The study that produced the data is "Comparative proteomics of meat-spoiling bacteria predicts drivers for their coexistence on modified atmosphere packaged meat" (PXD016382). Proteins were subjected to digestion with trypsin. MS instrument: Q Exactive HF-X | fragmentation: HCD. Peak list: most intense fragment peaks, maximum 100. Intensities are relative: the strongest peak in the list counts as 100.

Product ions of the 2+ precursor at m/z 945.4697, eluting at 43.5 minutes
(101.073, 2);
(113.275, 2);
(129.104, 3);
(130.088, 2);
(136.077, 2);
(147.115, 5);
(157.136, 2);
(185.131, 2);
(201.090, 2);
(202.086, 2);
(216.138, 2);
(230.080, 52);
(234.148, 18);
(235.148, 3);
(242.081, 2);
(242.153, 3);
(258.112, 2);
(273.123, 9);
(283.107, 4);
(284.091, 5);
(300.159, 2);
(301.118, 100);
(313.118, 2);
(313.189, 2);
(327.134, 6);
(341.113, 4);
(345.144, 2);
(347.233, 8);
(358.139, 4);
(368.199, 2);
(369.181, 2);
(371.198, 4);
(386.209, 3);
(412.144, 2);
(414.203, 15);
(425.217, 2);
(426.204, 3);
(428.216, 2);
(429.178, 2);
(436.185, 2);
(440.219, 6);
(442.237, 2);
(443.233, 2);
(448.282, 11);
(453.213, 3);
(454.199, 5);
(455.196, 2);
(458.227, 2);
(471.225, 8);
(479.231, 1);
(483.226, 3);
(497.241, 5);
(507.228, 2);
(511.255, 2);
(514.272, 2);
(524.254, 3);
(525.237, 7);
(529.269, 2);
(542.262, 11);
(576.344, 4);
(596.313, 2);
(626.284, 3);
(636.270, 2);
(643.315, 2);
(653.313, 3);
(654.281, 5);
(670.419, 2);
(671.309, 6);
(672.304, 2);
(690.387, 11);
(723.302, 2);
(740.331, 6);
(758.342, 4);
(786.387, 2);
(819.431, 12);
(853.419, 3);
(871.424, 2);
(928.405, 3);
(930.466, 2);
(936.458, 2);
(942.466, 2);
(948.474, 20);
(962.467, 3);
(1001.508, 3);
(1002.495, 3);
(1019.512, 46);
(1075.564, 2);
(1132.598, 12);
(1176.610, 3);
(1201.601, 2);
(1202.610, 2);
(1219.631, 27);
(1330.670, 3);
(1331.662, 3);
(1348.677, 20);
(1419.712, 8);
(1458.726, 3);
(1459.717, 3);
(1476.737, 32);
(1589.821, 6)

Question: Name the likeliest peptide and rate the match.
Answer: NDALGAESIAEENQTLSK [0.99]

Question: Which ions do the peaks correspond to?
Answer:
b3 301.118
b2 230.080
y9 1019.512
y14 1476.737
y11 1219.631
y12 1348.677
y8 948.474
y2 234.148
b4 414.203
y10 1132.598
y7 819.431
y6 690.387
y4 448.282
b6 542.262
a3 273.123
y13 1419.712
b5 471.225
y3 347.233
b6-NH3 525.237
b8-H2O 740.331
b7 671.309
y15 1589.821
b5-NH3 454.199
y1 147.115
b3-NH3 284.091
b7-NH3 654.281
y5 576.344
b8 758.342
internal LGAE 371.198
b3-H2O 283.107
y14-NH3 1459.717
b9-H2O 853.419
y9-NH3 1002.495
internal ALG 242.153
y12-H2O 1330.670
y1-H2O 129.104
b6-H2O 524.254
y14-H2O 1458.726
y9-H2O 1001.508
a4 386.209
b5-H2O 453.213
internal GAE 258.112
a2 202.086
Q immonium 101.073
internal AL 185.131
y11-NH3 1202.610
p-H2O++ 936.458
y1-NH3 130.088
y2-H2O 216.138
y8-H2O 930.466
internal ALGA 313.189
a5 443.233
internal DAL 300.159
internal AL-CO 157.136
a7 643.315
b10 942.466
b9 871.424
internal GAES 345.144
internal AE 201.090

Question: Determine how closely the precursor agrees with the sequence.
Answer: Theoretical m/z = 945.4580, thus error = +12.4 ppm.

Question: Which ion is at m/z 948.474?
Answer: The m/z 948.474 peak is y8, meaning the last 8 residues (EENQTLSK), charge 1+.